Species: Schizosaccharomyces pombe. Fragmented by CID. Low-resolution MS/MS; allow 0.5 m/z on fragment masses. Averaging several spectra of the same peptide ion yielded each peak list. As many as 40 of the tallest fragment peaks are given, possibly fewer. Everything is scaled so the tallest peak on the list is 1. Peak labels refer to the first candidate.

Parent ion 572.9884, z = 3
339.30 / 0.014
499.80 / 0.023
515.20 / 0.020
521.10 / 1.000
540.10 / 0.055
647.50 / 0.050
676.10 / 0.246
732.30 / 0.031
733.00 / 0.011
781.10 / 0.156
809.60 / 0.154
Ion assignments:
| m/z | ion |
|---|---|
| 647.50 | y_11++ |
| 676.10 | y_12++ |
| 732.30 | y_13++ |
| 781.10 | y_14++ |
| 809.60 | y_15++ |
| 540.10 | y_15+++ |
| 521.10 | y_14+++ or b_11-H2O++ |
Candidate sequences: {"VGPIGFGLM(ox)GLTWKPK": "high"}
PTMs: oxidation on M9; Theoretical neutral mass: 1715.9433 Da; Backbone bonds with an ion: 5 of 15; Stretches of unproven order: F6-K16